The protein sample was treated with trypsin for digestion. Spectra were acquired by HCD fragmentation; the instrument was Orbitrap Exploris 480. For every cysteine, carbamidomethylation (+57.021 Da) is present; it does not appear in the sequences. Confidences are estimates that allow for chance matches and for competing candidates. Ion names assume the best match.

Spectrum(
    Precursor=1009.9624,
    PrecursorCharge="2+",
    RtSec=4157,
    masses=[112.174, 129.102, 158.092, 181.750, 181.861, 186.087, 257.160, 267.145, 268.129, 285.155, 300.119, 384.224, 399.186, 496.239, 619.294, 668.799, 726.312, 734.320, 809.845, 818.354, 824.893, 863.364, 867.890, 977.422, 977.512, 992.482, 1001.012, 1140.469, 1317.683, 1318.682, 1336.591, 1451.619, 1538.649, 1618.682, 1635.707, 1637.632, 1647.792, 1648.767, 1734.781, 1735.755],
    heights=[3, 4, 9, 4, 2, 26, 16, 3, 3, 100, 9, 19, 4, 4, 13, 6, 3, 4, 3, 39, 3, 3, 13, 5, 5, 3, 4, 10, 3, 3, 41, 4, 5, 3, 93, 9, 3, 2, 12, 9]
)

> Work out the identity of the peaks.
y5 = 619.294; y6 = 734.320; y7 = 863.364; y9 = 1140.469; y11 = 1336.591; y11^2+ = 668.799; y12 = 1451.619; y12^2+ = 726.312; y13 = 1538.649; y14 = 1635.707; y14^2+ = 818.354; y15 = 1734.781; y15^2+ = 867.890; b2 = 186.087; b3 = 285.155; b4 = 384.224; y14-17 = 1618.682; y14-17^2+ = 809.845; b3-18 = 267.145; b3-17 = 268.129; a2 = 158.092; a3 = 257.160; internal-PSD = 300.119; internal-VPSD = 399.186; internal-PSDPV = 496.239

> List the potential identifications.
NAVVPSDPVYNEDGSWNR (0.99)

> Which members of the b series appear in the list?
b2, b3 and b4.